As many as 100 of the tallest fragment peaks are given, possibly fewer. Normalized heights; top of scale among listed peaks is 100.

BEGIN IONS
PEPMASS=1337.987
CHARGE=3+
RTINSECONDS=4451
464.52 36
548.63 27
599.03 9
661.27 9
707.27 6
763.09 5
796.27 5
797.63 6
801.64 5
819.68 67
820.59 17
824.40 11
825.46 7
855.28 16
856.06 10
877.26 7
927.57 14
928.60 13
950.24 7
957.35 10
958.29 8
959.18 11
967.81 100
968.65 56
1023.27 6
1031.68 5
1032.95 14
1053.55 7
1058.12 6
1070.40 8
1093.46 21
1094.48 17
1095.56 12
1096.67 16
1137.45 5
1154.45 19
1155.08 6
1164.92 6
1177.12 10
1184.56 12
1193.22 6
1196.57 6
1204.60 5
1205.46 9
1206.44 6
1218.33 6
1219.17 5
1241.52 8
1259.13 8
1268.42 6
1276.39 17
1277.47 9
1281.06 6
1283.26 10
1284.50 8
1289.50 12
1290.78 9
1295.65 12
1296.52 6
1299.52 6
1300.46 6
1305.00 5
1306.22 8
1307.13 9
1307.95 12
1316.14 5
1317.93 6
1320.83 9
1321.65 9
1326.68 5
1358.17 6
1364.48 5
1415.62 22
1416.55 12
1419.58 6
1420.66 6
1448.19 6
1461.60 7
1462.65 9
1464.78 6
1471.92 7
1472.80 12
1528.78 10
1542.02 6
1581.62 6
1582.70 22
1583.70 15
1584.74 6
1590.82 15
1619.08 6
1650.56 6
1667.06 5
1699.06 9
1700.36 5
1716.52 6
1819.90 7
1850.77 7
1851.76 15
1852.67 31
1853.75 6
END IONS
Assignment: [Acetyl]-AEQDVENELLDYDEDEEPQAPQESTPAPPK[TMT6plex]K[TMT6plex]
Confidence in the match: high
Alternatives: none close
Mods: acetylation on the N-terminus, a TMT 6/10/11-plex tag on K30 and a TMT 6/10/11-plex tag on K31; Formula: C167[13C]8H269N39[15N]2O66; Share of listed intensity explained: 36%; Backbone bonds with an ion: 12 of 30; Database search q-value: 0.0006; Protein: ATP-dependent RNA helicase DDX39A (Ddx39a, Q8VDW0); Position in protein: 2-32; Organism: Mus musculus; Precursor neutral mass: 4010.939 Da; Order not fixed by the main ion series: A1-E8, D11-Y12, D13-E14, P18-Q19, P21-S24, P26-A27, P28-K31
Marked peaks: 464.52 y4++, 548.63 y6++, 599.03 y7++, 819.68 y11++, 855.28 y12++, 927.57 y4, 957.35 b8, 958.29 b8 isotope, 967.81 y14++, 1070.40 b9, 1096.67 y16++, 1154.45 y17++, 1276.39 y19++, 1415.62 y21++, 1461.60 b12, 1471.92 y22++, 1528.78 y23++, 1582.70 b28-H2O++

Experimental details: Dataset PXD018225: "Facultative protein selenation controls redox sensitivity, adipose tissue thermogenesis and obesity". This sample is of Mus musculus origin. Proteins were cut into peptides with trypsin. Run on LTQ Orbitrap Velos, fragmented with CID. Fragment tolerance: 0.5 m/z.